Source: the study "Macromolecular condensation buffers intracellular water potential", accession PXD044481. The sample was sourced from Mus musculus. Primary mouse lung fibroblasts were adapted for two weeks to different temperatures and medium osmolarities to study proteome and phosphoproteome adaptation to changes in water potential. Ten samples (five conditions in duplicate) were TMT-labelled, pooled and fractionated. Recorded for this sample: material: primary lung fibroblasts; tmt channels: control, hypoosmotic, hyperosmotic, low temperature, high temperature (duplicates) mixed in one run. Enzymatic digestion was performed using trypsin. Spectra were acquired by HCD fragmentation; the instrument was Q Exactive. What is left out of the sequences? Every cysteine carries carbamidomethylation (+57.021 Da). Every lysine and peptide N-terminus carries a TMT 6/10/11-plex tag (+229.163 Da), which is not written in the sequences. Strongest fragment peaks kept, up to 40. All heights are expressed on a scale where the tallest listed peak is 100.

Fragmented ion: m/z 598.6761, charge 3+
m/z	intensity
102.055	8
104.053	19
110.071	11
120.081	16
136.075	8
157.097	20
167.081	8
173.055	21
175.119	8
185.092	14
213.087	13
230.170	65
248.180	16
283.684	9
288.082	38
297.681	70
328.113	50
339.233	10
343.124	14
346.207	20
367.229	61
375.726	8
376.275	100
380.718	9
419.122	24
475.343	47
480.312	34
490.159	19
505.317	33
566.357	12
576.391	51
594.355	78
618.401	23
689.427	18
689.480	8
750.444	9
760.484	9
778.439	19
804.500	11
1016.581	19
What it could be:
1. HINPSPDDLTVK 99%
Modified residues: only the fixed ones
Chemical formula: C74[13C]8H134N18[15N]2O24
Precursor error: -1.3 ppm
Bonds covered: 10 of 11
Taxon: Mus musculus
Annotated peaks: 110.071 -> imm. H, 157.097 -> int(PS-CO), 167.081 -> int(PS-H2O), 185.092 -> int(PS), 213.087 -> int(PD), 230.170 -> cleaved tag, 297.681 -> b3^2+, 328.113 -> int(PDD), 339.233 -> a1, 346.207 -> b4^2+, 367.229 -> b1, 376.275 -> y1, 380.718 -> b5-H2O^2+, 475.343 -> y2, 480.312 -> b2, 566.357 -> a3, 576.391 -> y3, 594.355 -> b3, 689.480 -> y4, 750.444 -> a5, 778.439 -> b5, 804.500 -> y5, 1016.581 -> y7